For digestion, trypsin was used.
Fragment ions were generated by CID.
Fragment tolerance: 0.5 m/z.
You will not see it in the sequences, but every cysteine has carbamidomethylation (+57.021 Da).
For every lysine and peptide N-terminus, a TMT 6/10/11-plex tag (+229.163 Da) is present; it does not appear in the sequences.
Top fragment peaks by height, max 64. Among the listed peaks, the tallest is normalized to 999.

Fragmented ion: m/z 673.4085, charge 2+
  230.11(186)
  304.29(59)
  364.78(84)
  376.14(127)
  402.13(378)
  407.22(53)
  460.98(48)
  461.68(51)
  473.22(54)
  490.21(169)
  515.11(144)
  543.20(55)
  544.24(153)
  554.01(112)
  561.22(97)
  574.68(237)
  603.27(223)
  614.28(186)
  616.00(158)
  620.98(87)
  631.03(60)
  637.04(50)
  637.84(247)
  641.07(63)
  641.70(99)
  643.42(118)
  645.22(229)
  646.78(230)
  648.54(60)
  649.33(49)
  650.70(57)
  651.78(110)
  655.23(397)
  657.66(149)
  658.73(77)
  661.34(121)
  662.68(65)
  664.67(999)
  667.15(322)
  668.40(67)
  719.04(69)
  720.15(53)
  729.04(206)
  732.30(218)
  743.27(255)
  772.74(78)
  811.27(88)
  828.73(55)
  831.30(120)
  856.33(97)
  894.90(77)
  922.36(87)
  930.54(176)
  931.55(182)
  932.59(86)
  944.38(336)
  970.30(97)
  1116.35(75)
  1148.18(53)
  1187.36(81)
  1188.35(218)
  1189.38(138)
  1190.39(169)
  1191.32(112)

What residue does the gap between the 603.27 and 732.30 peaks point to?
The match is glutamate (E): gap 129.03, residue mass 129.04.

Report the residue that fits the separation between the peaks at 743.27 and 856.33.
The interval measures 113.06 and matches leucine or isoleucine (L/I), residue mass 113.08.

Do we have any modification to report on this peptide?
Nope.

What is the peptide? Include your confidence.
GDIVELNK - confident, 99%

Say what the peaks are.
376.14 [y1]; 490.21 [y2]; 603.27 [y3]; 732.30 [y4]; 831.30 [y5]; 944.38 [y6]; 402.13 [b2]; 515.11 [b3]; 614.28 [b4]; 743.27 [b5]; 856.33 [b6]; 970.30 [b7]; 407.22 [y5-H2O++]; 664.67 [parent-H2O++]

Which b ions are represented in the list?
b2, b3, b4, b5, b6 and b7.

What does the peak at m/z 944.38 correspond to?
The signal at m/z 944.38 corresponds to y6, namely the last 6 residues (IVELNK), charge 1+.

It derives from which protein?
Mutated in colorectal cancers (Mcc, E9PWI3), residues 205 to 212.

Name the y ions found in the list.
y1, y2, y3, y4, y5 and y6.